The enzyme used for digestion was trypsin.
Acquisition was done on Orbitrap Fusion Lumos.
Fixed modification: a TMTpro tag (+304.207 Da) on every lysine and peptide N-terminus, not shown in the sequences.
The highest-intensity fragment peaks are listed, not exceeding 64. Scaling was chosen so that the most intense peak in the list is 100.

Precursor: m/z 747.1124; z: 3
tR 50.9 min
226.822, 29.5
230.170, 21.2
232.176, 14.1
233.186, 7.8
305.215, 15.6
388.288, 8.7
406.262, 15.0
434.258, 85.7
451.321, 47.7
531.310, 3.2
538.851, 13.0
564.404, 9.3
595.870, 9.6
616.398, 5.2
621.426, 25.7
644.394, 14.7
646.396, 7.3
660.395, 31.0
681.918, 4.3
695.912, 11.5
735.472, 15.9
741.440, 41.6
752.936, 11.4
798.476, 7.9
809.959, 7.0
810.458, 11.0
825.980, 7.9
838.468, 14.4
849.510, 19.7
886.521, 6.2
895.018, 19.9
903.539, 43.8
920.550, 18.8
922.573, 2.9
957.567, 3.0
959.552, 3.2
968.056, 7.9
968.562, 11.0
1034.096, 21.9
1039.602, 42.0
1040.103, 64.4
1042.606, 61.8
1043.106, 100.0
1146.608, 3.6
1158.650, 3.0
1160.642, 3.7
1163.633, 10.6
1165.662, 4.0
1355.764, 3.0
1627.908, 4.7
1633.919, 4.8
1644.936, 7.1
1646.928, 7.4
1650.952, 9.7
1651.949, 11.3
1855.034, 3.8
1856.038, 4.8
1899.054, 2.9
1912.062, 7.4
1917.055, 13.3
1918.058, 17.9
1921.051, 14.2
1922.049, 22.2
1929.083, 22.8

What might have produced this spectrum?
EPIKNEANNGLK, probability 0.99

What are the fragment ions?
305.215  cleaved tag
406.262  a1
434.258  b1
451.321  y1
531.310  b2
538.851  b4^2+
564.404  y2
595.870  b5^2+
616.398  a3
621.426  y3
644.394  b3
660.395  b6^2+
695.912  b7^2+
735.472  y4
741.440  p-NH3^3+
752.936  b8^2+
798.476  y9^2+
809.959  b9^2+
810.458  b9^2+ isotope
838.468  b10^2+
849.510  y5
895.018  b11^2+
903.539  y11^2+
920.550  y6
957.567  int. PIKNEA
1146.608  y8-NH3
1163.633  y8

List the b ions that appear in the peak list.
b1, b2, b3, b4, b5, b6, b7, b8, b9, b10 and b11.